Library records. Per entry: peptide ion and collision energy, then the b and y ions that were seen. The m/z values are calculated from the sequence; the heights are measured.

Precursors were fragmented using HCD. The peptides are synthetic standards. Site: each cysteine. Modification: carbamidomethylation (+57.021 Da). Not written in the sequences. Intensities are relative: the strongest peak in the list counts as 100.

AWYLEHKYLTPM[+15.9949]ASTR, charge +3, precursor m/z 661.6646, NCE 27
175.119[6] (y_1)
258.124[89] (b_2)
339.666[95] (y_6 2+)
363.199[4] (y_3)
390.189[14] (y_7 2+)
421.187[29] (b_3)
434.236[15] (y_4)
534.271[3] (b_4)
546.269[11] (b_8 2+)
581.271[9] (y_5)
592.311[13] (y_10 2+)
602.811[6] (b_9 2+)
653.335[35] (b_10 2+)
660.840[32] (y_11 2+)
663.314[4] (b_5)
678.324[100] (y_6)
725.361[22] (y_12 2+)
779.372[30] (y_7)
781.903[33] (y_13 2+)
800.373[5] (b_6)
863.435[81] (y_14 2+)
892.456[16] (y_8)
904.937[2] (b_15 2+)
928.468[9] (b_7)
956.475[4] (y_15 2+)
1055.519[18] (y_9)
1091.531[3] (b_8)
1183.614[7] (y_10)
1204.615[6] (b_9)
1305.663[10] (b_10)

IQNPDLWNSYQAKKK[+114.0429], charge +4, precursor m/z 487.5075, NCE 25
242.150[12] (b_2)
261.156[4] (y_1)
356.193[18] (b_3)
358.724[1] (y_5 2+)
360.865[1] (y_8 3+)
389.251[3] (y_2)
422.891[7] (y_9 3+)
440.256[6] (y_6 2+)
453.246[3] (b_4)
460.586[1] (y_10 3+)
483.772[27] (y_7 2+)
517.346[2] (y_3)
531.279[5] (y_12 3+)
540.793[100] (y_8 2+)
568.273[29] (b_5)
588.383[6] (y_4)
611.980[3] (y_14 3+)
633.833[58] (y_9 2+)
681.357[23] (b_6)
690.375[14] (y_10 2+)
716.441[4] (y_5)
747.889[1] (y_11 2+)
796.415[2] (y_12 2+)
867.436[1] (b_7)
879.505[2] (y_6)
966.537[2] (y_7)

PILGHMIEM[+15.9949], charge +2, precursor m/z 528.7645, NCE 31
166.053[92] (y_1)
211.144[75] (b_2)
259.658[6] (b_5 2+)
295.096[41] (y_2)
324.228[12] (b_3)
325.178[28] (b_6 2+)
381.250[3] (b_4)
381.720[12] (b_7 2+)
408.180[11] (y_3)
446.241[36] (b_8 2+)
518.309[38] (b_5)
539.220[15] (y_4)
649.349[73] (b_6)
676.279[10] (y_5)
733.301[26] (y_6)
762.433[46] (b_7)
846.385[100] (y_7)
891.476[38] (b_8)
959.469[28] (y_8)

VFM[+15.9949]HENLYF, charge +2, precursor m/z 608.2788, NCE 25
166.086[49] (y_1)
329.150[32] (y_2)
387.666[6] (b_6 2+)
444.208[12] (b_7 2+)
525.739[6] (b_8 2+)
660.281[3] (b_5)
774.324[20] (b_6)
887.408[100] (b_7)
969.413[2] (y_7)
1050.471[35] (b_8)

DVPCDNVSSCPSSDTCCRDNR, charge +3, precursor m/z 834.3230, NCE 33
175.119[2] (y_1)
215.103[6] (b_2)
289.162[39] (y_2)
491.203[9] (y_7 2+)
548.717[2] (y_8 2+)
684.275[18] (y_11 2+)
764.290[10] (y_12 2+)
807.806[17] (y_13 2+)
851.322[100] (y_14 2+)
900.857[21] (y_15 2+)
957.878[30] (y_16 2+)
981.399[6] (y_7)
1015.391[54] (y_17 2+)
1095.407[40] (y_18 2+)
1096.426[22] (y_8)
1143.933[45] (y_19 2+)

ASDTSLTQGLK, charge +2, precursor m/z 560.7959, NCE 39
147.113[51] (y_1)
159.076[58] (b_2)
260.197[13] (y_2)
274.103[16] (b_3)
317.218[84] (y_3)
375.151[11] (b_4)
445.277[30] (y_4)
546.325[95] (y_5)
659.409[63] (y_6)
746.441[100] (y_7)
847.488[52] (y_8)
861.395[4] (b_9)
962.515[39] (y_9)
1049.547[12] (y_10)

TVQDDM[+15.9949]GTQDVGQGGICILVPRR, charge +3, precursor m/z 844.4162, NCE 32
175.119[15] (y_1)
201.123[43] (b_2)
214.640[13] (y_3 2+)
264.174[13] (y_4 2+)
320.716[12] (y_5 2+)
329.182[15] (b_3)
377.258[5] (y_6 2+)
428.273[20] (y_3)
444.209[4] (b_4)
457.274[12] (y_7 2+)
527.341[3] (y_4)
542.326[7] (y_9 2+)
559.236[3] (b_5)
570.837[16] (y_10 2+)
634.866[6] (y_11 2+)
640.425[4] (y_5)
663.377[69] (y_12 2+)
712.911[96] (y_13 2+)
770.425[41] (y_14 2+)
834.454[45] (y_15 2+)
884.978[24] (y_16 2+)
913.489[100] (y_17 2+)
987.006[45] (y_18 2+)
1044.520[40] (y_19 2+)
1102.033[77] (y_20 2+)
1166.063[55] (y_21 2+)
1325.747[3] (y_12)
1424.815[4] (y_13)

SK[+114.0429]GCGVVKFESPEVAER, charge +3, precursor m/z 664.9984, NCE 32
175.119[16] (y_1)
330.177[16] (b_2)
350.685[19] (y_6 2+)
375.199[9] (y_3)
387.199[7] (b_3)
474.267[21] (y_4)
596.304[26] (y_10 2+)
603.310[10] (y_5)
603.800[5] (b_10 2+)
645.838[15] (y_11 2+)
647.316[8] (b_11 2+)
700.362[78] (y_6)
703.319[18] (b_6)
723.883[8] (y_13 2+)
787.394[67] (y_7)
802.388[18] (b_7)
803.898[10] (y_14 2+)
832.409[100] (y_15 2+)
916.437[63] (y_8)
1063.505[92] (y_9)
1191.600[34] (y_10)
1290.669[17] (y_11)

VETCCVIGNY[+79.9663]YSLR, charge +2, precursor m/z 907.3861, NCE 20
175.119[7] (y_1)
229.118[3] (b_2)
288.203[1] (y_2)
330.166[2] (b_3)
375.235[8] (y_3)
490.197[5] (b_4)
538.298[7] (y_4)
650.227[9] (b_5)
742.807[15] (y_11 2+)
749.296[26] (b_6)
781.328[10] (y_5)
793.331[48] (y_12 2+)
857.852[3] (y_13 2+)
862.380[42] (b_7)
895.371[10] (y_6)
919.401[3] (b_8)
952.392[100] (y_7)
1033.444[7] (b_9)
1065.476[47] (y_8)
1164.545[12] (y_9)
1276.474[3] (b_10)
1324.576[11] (y_10)
1439.537[2] (b_11)